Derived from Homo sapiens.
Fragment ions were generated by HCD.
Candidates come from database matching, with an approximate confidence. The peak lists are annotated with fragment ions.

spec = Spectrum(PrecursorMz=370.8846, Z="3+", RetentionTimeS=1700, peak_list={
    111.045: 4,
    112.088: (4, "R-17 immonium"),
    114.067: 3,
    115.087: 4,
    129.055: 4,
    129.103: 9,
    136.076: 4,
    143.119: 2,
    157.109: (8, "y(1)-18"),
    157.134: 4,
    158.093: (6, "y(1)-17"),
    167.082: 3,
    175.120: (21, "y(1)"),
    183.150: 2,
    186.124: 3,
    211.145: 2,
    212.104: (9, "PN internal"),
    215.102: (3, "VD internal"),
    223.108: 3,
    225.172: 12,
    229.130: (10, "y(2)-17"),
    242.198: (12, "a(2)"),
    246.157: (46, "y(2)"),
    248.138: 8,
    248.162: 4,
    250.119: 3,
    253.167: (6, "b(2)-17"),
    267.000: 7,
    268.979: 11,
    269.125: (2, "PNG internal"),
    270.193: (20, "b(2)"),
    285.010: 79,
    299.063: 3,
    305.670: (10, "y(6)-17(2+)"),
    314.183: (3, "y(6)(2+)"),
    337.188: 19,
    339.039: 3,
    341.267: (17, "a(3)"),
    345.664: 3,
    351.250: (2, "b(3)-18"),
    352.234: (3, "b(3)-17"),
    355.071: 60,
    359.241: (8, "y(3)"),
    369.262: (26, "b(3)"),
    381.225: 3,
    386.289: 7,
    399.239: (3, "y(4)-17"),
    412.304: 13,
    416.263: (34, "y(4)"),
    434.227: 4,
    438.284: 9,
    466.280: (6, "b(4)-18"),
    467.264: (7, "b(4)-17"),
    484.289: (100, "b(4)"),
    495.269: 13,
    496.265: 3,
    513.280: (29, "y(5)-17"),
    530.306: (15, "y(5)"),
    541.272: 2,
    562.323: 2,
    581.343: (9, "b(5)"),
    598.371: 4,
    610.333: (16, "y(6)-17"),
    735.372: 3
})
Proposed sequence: RIVDPNGLAR
Chance of being right: 99%
Calculated mass: 1109.6305 Da
Mass error: +1.3 ppm
Matched intensity: 57%
Protein match: Transcription factor ETV6 (ETV6, P41212)
Position in protein: 369-378
Organism: Homo sapiens
Measured neutral mass: 1109.632 Da